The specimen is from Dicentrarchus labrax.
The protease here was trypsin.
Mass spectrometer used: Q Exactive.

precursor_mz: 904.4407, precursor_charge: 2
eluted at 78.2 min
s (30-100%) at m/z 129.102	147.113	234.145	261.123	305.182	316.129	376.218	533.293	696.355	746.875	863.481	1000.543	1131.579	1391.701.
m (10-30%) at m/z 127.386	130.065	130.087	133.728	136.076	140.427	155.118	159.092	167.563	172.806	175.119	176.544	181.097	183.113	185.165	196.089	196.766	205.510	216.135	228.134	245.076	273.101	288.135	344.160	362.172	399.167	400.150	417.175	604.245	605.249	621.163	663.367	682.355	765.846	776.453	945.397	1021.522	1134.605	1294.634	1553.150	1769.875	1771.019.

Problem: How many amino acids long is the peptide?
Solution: 16 residues long.

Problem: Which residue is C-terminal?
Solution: K = lysine.

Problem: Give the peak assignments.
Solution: [(147.113, "y(1)"), (234.145, "y(2)"), (305.182, "y(3)"), (376.218, "y(4)"), (663.367, "y(7)"), (776.453, "y(8)"), (863.481, "y(9)"), (1000.543, "y(10)"), (1131.579, "y(11)"), (1294.634, "y(12)"), (1391.701, "y(13)"), (696.355, "y(13)^2"), (746.875, "y(14)^2"), (316.129, "b(2)"), (417.175, "b(3)"), (945.397, "b(7)"), (129.102, "y(1)-H2O"), (130.087, "y(1)-NH3"), (216.135, "y(2)-H2O"), (399.167, "b(3)-H2O"), (288.135, "a(2)"), (261.123, "int PY"), (344.160, "int TPY-H2O"), (362.172, "int TPY"), (136.076, "imm(Y)"), (159.092, "imm(W)")]

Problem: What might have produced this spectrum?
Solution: WETPYMHSLSTVAASK
Certainty: almost certain, 99%

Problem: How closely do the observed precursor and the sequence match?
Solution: The m/z should be 904.4378 in theory, so the error is +3.2 ppm.

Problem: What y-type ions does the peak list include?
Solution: y1, y2, y3, y4, y7, y8, y9, y10, y11, y12, y13 and y14.